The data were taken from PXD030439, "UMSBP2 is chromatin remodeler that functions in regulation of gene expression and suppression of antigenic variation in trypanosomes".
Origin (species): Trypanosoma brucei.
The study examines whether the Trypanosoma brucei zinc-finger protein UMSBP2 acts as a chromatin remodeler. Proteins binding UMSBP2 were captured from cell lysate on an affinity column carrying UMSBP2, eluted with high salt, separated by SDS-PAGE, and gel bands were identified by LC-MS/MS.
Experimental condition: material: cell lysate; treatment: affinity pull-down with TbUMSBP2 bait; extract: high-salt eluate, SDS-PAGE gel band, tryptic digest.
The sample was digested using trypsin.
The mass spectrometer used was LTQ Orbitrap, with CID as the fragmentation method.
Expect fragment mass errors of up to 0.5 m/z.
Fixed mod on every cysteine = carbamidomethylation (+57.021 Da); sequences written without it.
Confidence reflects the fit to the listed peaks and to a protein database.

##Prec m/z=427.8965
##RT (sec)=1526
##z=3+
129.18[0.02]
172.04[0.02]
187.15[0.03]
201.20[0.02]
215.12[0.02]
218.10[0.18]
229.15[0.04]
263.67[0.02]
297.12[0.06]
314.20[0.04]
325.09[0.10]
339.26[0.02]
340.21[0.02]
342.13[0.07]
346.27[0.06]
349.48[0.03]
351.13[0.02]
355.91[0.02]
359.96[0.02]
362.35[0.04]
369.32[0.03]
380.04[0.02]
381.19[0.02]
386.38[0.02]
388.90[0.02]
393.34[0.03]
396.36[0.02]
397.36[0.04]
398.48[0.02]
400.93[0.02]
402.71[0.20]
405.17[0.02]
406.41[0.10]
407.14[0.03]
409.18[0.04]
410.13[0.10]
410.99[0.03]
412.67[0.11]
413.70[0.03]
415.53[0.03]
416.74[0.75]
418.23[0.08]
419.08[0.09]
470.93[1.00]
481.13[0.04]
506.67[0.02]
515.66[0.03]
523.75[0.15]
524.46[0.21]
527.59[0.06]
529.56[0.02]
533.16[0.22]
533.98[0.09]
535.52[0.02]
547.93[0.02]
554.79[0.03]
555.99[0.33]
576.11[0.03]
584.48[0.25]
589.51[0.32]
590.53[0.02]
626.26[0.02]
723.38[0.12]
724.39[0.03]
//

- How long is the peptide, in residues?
  It has 12 residues.

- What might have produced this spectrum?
  NGGLPWARPDAK
Confidence in the match: very high, 99%

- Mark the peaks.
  [(470.93, "y8(2+)"), (555.99, "y10(2+)"), (584.48, "y11(2+)"), (533.16, "b10(2+)"), (218.10, "y2"), (523.75, "b10-H2O(2+)"), (325.09, "b4-NH3"), (342.13, "b4"), (229.15, "b3"), (172.04, "b2")]

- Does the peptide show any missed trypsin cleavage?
  Zero.

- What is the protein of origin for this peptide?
  S-adenosylmethionine synthase (Tb06.30P15.620, Q586F9), residues 157 to 168; the same sequence is also encoded elsewhere (other genes: 2).

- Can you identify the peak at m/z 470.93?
  Ion: y8(2+). m/z: 470.93. Corresponds to the last 8 residues (PWARPDAK), charge 2+.